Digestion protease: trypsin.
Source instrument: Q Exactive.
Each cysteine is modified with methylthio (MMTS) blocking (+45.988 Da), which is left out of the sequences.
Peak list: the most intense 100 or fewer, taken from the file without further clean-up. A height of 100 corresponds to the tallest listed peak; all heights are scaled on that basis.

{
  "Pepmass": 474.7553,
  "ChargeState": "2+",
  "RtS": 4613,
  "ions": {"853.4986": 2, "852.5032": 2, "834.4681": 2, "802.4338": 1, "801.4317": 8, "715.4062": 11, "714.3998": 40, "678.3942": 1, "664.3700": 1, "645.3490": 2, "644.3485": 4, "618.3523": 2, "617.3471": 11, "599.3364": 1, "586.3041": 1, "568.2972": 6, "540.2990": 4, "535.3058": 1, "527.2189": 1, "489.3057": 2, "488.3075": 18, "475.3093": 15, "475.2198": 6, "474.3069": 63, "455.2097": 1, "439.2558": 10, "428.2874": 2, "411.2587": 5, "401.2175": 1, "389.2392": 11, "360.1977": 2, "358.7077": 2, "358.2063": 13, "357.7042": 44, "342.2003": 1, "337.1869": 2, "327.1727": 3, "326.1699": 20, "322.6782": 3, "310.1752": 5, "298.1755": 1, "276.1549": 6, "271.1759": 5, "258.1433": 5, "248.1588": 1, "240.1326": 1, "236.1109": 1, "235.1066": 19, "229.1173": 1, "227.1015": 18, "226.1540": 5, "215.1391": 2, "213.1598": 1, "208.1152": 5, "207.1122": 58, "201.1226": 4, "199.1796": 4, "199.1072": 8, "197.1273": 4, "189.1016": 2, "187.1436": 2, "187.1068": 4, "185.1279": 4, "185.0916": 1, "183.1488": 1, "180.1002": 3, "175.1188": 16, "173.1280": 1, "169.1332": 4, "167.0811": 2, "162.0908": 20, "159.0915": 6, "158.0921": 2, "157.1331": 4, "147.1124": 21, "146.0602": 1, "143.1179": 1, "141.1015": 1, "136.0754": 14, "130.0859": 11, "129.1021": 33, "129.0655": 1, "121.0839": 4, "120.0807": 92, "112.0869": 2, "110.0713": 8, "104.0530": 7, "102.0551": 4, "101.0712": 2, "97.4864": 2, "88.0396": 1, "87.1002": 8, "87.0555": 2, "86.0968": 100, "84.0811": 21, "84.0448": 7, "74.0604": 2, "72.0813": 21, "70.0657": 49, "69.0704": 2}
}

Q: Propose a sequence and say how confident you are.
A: FSPEVLEK, 0.99

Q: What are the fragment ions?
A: immonium L/I 86.10, immonium F 120.08, a2 207.11, immonium P 70.07, y6^2 357.70, y6 714.40, y1-H2O 129.10, immonium K-NH3 84.08, y1 147.11, immonium V 72.08, PEV internal 326.17, b2 235.11, y4 488.31, PE internal 227.10, y6^2 13C 358.21, y5 617.35, y6 13C 715.41, y3 389.24, y1-NH3 130.09, PEVL internal 439.26, y7 801.43, immonium L/I 13C 87.10, PE-CO internal 199.11, immonium E-H2O 84.04, y2 276.15, PEVLE internal 568.30, y2-H2O 258.14, a2 13C 208.12, EV-CO internal 201.12, immonium E 102.06, immonium F 13C 121.08, PEV internal 13C 327.17, y5 13C 618.35, SP-H2O internal 167.08, y6^2 13C2 358.71, y5-H2O 599.34, VL internal 213.16, EV internal 229.12, EVL internal 342.20, b2 13C 236.11, y7^2 401.22, SP internal 185.09, y7 13C 802.43

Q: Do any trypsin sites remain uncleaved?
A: Zero.

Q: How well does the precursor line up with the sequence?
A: From the calculated m/z, 474.7555, an error of -0.4 ppm follows.